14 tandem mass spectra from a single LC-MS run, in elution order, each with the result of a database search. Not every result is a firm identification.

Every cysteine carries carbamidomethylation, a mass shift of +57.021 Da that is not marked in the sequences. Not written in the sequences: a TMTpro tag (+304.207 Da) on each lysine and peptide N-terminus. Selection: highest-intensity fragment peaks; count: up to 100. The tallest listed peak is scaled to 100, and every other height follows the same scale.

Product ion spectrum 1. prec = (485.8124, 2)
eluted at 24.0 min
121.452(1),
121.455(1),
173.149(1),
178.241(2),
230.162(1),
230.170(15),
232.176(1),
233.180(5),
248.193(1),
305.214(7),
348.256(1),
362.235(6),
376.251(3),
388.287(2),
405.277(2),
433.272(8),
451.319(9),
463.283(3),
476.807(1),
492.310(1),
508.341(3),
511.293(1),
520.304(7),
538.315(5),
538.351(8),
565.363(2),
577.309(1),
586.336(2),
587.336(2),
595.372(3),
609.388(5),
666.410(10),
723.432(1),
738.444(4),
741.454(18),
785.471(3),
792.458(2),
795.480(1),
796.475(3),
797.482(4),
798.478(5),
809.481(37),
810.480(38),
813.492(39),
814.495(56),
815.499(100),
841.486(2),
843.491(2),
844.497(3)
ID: none found

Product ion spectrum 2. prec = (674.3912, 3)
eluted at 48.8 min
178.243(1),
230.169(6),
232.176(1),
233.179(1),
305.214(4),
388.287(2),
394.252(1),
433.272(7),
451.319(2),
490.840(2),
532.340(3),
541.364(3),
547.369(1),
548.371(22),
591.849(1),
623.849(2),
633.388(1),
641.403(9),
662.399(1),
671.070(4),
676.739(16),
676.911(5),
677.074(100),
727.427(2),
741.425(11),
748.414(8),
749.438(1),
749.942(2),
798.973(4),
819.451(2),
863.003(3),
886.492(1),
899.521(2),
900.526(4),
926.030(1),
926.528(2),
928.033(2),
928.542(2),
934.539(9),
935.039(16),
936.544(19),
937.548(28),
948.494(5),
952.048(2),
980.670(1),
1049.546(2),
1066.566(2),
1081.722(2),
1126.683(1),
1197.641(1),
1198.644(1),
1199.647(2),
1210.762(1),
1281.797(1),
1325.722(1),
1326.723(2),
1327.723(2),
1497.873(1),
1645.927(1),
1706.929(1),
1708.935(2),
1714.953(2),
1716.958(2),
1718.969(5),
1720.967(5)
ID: no confident match

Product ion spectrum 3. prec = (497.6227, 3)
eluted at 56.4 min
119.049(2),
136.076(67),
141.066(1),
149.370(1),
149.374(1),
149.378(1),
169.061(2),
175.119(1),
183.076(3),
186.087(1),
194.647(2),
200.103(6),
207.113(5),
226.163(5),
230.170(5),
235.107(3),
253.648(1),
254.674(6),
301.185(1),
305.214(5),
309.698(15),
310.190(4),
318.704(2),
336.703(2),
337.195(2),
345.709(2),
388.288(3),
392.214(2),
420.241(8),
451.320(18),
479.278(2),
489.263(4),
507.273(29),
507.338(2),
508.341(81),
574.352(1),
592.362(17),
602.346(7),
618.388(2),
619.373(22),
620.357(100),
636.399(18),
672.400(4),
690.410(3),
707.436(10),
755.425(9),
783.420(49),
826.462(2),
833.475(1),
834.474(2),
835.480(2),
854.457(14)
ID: no peptide assigned

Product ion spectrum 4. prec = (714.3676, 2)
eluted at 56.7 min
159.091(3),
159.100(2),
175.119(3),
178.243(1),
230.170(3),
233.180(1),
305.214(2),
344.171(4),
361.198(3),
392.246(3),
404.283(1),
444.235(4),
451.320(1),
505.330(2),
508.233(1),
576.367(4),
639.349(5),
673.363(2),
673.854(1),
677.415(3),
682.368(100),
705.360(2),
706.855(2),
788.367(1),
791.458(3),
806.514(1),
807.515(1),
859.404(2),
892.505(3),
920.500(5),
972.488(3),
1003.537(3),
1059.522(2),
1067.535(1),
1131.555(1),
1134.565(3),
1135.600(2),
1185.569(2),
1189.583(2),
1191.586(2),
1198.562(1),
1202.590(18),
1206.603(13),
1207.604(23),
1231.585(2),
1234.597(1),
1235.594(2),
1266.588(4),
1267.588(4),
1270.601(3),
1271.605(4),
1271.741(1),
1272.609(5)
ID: SWRWM[Oxidation]WR - low
Fragment annotation: 682.368 [precursor-CH4SO++] | 920.500 [b4] | 344.171 [y2-NH3] | 444.235 [y3-CH4SO] | 175.119 [y1] | 1003.537 [b5-CH4SO] | 392.246 [b1] | 892.505 [a4] | 361.198 [y2] | 972.488 [y6-CH4SO] | 159.091 [W immonium] | 305.214 [tag ion] | 705.360 [precursor-H2O++] | 1067.535 [b5] | 508.233 [y3]

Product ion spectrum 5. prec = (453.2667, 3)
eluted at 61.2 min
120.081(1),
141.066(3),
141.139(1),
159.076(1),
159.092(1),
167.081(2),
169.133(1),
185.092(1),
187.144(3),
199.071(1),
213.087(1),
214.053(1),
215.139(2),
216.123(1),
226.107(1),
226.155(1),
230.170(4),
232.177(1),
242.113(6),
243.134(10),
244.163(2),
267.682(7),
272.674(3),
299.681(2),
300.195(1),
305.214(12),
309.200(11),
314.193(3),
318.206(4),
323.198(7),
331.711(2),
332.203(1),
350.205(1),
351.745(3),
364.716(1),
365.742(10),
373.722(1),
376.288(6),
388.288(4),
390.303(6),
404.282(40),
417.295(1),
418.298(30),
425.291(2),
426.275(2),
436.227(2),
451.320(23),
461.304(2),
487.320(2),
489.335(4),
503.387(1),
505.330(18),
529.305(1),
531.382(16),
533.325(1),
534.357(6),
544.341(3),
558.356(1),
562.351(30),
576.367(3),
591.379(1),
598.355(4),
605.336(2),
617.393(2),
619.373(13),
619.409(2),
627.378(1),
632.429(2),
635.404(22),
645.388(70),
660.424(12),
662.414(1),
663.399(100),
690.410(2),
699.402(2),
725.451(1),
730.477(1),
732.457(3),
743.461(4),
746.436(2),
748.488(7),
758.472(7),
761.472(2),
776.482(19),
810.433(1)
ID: no confident match

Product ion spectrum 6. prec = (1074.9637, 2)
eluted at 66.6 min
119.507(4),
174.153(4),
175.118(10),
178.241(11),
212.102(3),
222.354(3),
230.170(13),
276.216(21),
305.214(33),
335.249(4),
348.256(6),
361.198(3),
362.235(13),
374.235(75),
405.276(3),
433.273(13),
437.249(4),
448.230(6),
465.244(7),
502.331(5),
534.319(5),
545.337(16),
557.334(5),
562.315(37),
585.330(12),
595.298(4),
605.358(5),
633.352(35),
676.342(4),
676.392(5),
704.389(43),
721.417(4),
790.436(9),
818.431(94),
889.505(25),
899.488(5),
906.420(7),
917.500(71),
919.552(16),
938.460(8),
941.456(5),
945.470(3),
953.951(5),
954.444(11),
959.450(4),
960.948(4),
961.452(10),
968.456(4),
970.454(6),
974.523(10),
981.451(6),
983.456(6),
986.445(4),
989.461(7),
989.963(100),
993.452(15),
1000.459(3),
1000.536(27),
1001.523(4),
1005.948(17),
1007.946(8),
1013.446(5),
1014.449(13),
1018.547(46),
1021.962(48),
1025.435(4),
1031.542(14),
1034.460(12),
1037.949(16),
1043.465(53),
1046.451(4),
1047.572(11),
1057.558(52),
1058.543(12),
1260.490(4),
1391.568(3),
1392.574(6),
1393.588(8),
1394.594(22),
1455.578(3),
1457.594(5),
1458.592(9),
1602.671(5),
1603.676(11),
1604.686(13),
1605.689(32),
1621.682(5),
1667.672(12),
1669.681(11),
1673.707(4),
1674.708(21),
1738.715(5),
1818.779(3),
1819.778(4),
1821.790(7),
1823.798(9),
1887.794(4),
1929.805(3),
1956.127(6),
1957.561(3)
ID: unassigned

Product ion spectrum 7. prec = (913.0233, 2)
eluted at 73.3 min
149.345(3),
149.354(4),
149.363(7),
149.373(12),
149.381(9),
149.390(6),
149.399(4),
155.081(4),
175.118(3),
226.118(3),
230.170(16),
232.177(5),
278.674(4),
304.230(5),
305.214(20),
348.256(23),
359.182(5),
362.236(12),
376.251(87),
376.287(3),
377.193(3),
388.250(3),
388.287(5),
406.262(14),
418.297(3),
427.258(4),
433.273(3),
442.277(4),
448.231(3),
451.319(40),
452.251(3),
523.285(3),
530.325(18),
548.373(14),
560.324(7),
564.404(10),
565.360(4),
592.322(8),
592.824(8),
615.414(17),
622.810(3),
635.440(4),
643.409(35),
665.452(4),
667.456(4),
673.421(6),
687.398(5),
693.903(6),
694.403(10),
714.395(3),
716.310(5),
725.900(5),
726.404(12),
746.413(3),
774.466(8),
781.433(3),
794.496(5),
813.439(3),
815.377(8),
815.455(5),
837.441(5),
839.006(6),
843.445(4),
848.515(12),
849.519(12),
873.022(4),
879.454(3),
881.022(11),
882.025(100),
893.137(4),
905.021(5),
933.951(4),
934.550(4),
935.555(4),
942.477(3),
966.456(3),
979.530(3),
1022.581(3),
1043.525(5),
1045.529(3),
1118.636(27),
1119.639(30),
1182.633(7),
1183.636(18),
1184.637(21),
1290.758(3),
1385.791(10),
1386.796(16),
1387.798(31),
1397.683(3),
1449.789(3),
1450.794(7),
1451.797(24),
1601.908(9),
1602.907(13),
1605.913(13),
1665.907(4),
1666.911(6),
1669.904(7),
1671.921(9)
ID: APGIPSGM[Oxidation]ETLK - moderate
Fragment annotation: 376.251 [b1] | 451.319 [y1] | 643.409 [b4] | 1119.639 [y8-CH4SO isotope] | 1118.636 [y8-CH4SO] | 348.256 [a1] | 305.214 [tag ion] | 530.325 [b3] | 615.414 [a4] | 1386.796 [y11-CH4SO isotope] | 881.022 [precursor-CH4SO++] | 564.404 [y2] | 1385.791 [y11-CH4SO] | 1182.633 [y8] | 794.496 [y4] | 665.452 [y3] | 935.555 [y6-CH4SO isotope] | 934.550 [y6-CH4SO] | 1449.789 [y11] | 452.251 [internal PGIPS]

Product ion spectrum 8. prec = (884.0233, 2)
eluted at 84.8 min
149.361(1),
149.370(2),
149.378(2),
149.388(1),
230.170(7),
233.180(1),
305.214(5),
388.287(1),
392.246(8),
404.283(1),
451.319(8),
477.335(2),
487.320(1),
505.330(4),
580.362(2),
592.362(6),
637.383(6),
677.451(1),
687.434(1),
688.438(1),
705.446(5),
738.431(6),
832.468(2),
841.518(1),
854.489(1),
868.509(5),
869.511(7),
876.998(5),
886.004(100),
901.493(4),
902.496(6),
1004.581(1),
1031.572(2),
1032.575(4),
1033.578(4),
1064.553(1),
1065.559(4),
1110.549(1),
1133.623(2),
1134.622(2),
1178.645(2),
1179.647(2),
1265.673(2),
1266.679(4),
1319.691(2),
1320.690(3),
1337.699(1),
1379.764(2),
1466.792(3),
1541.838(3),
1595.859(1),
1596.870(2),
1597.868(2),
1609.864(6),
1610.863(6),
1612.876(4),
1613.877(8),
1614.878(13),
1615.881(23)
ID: unknown
Seems to contain ions of: SISLYYTGEK, charge 2, m/z 885.00; its peaks: 451.319 [y1] | 505.330 [b2] | 580.362 [y2] | 592.362 [b3] | 637.383 [y3] | 705.446 [b4] | 738.431 [y4] | 868.509 [b5] | 901.493 [y5] | 1031.572 [b6] | 1064.553 [y6]

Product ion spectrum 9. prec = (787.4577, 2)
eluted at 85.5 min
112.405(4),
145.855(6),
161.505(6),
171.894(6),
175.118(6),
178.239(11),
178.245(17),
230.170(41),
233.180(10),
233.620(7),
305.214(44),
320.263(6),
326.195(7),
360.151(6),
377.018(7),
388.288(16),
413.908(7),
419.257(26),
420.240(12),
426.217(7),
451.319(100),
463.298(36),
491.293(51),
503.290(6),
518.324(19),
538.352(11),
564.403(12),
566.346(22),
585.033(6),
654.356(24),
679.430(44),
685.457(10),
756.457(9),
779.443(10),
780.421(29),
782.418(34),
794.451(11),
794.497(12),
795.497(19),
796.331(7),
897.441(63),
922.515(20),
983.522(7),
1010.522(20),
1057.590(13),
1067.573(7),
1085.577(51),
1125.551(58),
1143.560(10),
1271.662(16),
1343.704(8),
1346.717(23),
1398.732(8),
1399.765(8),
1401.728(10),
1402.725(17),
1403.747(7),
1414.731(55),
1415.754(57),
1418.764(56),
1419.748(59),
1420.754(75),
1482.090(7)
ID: none found
Seems to contain ions of: WYQDLDK, charge 2, m/z 788.44; its peaks: 451.319 [y1] | 566.346 [y2] | 654.356 [b2] | 679.430 [y3] | 782.418 [b3] | 897.441 [b4] | 922.515 [y5] | 1010.522 [b5] | 1085.577 [y6] | 1125.551 [b6]

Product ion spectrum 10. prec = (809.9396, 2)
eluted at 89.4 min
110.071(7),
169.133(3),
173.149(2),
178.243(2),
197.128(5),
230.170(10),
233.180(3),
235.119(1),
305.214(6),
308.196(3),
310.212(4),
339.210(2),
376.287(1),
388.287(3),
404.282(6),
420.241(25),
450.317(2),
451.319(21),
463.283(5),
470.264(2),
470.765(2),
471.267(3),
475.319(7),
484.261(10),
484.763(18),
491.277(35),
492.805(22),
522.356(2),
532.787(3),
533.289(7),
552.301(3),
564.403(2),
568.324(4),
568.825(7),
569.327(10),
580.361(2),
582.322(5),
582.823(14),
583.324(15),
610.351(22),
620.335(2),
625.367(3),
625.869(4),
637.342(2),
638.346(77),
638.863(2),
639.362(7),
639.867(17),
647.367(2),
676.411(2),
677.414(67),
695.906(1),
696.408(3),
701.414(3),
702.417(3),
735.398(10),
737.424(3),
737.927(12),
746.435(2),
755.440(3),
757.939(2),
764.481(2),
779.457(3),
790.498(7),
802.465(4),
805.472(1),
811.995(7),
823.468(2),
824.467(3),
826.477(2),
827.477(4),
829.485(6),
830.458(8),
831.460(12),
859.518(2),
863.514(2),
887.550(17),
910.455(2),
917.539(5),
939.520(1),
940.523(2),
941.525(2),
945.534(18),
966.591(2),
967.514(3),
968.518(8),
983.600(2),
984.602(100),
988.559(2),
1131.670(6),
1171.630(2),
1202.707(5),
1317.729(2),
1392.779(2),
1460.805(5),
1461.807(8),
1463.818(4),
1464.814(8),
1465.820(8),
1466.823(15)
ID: no reliable match

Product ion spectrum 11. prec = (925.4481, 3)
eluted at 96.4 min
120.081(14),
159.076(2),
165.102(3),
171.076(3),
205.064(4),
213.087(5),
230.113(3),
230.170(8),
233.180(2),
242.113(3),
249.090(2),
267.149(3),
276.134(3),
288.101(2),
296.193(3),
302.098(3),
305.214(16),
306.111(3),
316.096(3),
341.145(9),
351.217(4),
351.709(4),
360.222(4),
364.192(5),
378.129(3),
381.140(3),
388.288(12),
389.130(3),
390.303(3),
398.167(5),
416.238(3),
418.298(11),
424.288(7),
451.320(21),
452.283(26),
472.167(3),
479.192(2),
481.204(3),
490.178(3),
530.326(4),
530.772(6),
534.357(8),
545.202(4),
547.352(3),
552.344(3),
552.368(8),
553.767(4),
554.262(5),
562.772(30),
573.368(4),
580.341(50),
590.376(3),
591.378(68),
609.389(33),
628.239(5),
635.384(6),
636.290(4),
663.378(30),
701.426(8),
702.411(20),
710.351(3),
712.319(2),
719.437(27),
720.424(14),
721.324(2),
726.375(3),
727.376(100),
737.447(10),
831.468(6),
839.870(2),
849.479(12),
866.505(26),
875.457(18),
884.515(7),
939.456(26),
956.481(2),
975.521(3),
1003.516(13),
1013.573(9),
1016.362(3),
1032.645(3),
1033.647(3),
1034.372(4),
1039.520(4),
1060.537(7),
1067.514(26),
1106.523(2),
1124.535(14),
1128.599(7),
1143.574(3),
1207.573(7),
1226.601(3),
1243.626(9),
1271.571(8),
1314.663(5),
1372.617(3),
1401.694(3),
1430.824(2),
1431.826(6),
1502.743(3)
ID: none found

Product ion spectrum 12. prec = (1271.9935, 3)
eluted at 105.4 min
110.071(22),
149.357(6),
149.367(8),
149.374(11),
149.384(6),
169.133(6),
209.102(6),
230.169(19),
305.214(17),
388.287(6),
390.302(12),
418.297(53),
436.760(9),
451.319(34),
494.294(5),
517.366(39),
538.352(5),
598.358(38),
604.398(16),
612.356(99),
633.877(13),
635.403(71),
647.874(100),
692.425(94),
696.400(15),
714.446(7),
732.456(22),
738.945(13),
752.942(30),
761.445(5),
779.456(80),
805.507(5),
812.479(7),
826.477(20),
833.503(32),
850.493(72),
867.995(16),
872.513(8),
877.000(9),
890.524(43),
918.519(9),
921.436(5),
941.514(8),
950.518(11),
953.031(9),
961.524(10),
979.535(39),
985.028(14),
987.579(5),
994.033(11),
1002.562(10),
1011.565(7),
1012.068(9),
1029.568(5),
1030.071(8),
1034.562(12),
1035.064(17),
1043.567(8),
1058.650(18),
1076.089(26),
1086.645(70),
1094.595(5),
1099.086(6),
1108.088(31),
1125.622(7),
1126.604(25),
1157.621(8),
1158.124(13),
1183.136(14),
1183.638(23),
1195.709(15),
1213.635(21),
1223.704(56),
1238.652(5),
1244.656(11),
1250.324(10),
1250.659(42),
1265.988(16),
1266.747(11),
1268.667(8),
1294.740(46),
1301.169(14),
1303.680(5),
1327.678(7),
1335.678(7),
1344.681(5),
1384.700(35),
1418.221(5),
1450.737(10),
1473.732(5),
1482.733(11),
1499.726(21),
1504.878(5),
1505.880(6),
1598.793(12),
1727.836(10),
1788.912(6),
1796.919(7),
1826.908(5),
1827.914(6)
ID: unassigned
Seems to contain ions of: LVSQTGPVHAPIFTM[Oxidation]SVEVDGNSFEASGPSK, charge 3, m/z 1271.66; its peaks: 451.319 [y1] | 517.366 [b2] | 538.352 [y2] | 604.398 [b3] | 635.403 [y3] | 692.425 [y4] | 732.456 [b4] | 779.456 [y5] | 833.503 [b5] | 850.493 [y6] | 890.524 [b6] | 979.535 [y7] | 987.579 [b7] | 1086.645 [b8] | 1126.604 [y8] | 1213.635 [y9] | 1223.704 [b9] | 1294.740 [b10] | 1327.678 [y10] | 1384.700 [y11] | 1499.726 [y12] | 1504.878 [b12] | 1598.793 [y13] | 1727.836 [y14] | 1826.908 [y15]

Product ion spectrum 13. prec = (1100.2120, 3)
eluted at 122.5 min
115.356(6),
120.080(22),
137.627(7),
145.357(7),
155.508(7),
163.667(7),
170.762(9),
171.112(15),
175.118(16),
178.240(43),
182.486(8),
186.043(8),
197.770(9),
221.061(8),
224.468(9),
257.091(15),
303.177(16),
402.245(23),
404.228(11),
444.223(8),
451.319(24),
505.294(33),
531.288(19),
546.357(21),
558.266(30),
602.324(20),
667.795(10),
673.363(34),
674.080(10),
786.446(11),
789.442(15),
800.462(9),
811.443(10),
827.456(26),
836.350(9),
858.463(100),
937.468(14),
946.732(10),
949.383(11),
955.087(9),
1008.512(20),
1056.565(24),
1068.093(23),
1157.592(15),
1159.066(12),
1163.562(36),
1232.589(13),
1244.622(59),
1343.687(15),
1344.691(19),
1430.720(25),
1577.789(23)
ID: unknown

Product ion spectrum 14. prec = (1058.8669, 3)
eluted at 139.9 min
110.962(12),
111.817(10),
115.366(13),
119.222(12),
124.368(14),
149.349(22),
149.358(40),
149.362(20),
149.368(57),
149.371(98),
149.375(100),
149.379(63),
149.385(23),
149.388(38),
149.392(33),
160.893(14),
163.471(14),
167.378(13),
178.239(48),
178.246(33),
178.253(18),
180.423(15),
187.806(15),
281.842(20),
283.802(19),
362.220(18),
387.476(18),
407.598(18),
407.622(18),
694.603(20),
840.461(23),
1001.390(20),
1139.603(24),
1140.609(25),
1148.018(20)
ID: unidentified

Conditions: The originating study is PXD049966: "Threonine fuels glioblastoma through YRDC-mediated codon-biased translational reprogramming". The sample originates from Homo sapiens. Cell pellets lysed in NP-40 buffer with protease and phosphatase inhibitors; 50 µg protein trypsin-digested, TMTpro labelled, fractionated, and analysed on an Orbitrap Fusion Lumos with MS2 acquisition. The sample: strain: GSC456; material: glioblastoma stem cells; health: glioblastoma; fraction: 04. Proteolysis: trypsin. Which instrument and fragmentation? Orbitrap Fusion Lumos and HCD.